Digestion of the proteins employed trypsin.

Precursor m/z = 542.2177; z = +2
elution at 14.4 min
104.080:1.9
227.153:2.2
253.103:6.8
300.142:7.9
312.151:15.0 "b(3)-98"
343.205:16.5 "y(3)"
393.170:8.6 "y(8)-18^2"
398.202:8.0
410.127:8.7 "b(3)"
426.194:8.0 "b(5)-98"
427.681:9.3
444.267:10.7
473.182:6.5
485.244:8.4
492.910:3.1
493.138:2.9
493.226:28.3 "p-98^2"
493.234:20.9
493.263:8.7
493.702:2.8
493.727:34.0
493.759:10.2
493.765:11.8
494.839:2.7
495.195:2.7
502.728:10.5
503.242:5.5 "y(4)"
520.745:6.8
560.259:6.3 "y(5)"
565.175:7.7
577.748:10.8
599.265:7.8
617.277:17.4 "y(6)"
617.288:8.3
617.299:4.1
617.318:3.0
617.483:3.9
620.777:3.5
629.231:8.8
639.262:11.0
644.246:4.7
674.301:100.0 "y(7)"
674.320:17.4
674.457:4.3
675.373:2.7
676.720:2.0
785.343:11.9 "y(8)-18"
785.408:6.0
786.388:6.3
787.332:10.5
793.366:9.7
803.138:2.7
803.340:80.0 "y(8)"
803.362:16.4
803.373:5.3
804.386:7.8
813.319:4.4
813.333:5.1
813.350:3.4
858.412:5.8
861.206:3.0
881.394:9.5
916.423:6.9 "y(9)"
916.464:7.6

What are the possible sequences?
S(ph)LEGGGC(cam)PAR
P(correct): 99%
Next best: none

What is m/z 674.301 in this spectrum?
For m/z 674.301, the assignment is y(7): the last 7 residues (GGGCPAR), charge 1+.

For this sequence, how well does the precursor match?
The error is -0.7 ppm, given a calculated m/z of 542.2181.